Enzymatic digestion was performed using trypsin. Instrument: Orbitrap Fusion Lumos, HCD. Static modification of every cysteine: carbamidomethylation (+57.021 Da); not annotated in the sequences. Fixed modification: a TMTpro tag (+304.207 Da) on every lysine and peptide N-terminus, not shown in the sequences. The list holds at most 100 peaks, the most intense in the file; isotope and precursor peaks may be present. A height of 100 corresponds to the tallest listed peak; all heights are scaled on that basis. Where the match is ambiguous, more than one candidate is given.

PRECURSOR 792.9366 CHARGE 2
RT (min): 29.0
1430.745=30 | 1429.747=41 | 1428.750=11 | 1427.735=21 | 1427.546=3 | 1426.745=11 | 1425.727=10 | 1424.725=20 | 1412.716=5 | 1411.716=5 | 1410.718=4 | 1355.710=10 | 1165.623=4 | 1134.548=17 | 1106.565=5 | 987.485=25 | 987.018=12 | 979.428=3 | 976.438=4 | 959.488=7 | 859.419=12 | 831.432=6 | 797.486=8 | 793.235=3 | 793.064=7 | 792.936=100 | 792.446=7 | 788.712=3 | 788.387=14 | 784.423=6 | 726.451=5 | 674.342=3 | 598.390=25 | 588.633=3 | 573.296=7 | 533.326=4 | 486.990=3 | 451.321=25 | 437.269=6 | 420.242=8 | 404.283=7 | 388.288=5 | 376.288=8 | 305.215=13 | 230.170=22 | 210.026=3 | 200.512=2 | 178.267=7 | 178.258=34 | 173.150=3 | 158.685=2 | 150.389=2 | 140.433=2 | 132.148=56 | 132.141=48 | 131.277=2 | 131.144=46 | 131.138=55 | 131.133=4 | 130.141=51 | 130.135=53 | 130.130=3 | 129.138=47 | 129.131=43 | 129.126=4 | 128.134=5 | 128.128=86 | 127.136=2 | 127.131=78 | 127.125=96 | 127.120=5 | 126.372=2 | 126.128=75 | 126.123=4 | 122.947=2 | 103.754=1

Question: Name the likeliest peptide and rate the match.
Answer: DH[Oxidation]TNAQFK - 0.90

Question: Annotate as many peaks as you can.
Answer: tag reporter (126.123) | tag reporter (126.128) | tag reporter (127.120) | tag reporter (127.125) | tag reporter (127.131) | tag reporter (127.136) | tag reporter (128.128) | tag reporter (128.134) | tag reporter (129.126) | tag reporter (129.131) | tag reporter (129.138) | tag reporter (130.130) | tag reporter (130.135) | tag reporter (130.141) | tag reporter (131.133) | tag reporter (131.138) | tag reporter (131.144) | tag reporter (132.141) | tag reporter (132.148) | intact tag (305.215) | b1 (420.242) | y1 (451.321) | b2 (573.296) | y2 (598.390) | b3 (674.342) | y3 (726.451) | p-NH3^2+ (784.423) | b4 (788.387) | p^2+ (792.936) | y4 (797.486) | a5 (831.432) | b5 (859.419) | a6 (959.488) | b6 (987.485) | b7 (1134.548) | y7 (1165.623)

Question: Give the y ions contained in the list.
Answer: y1, y2, y3, y4 and y7.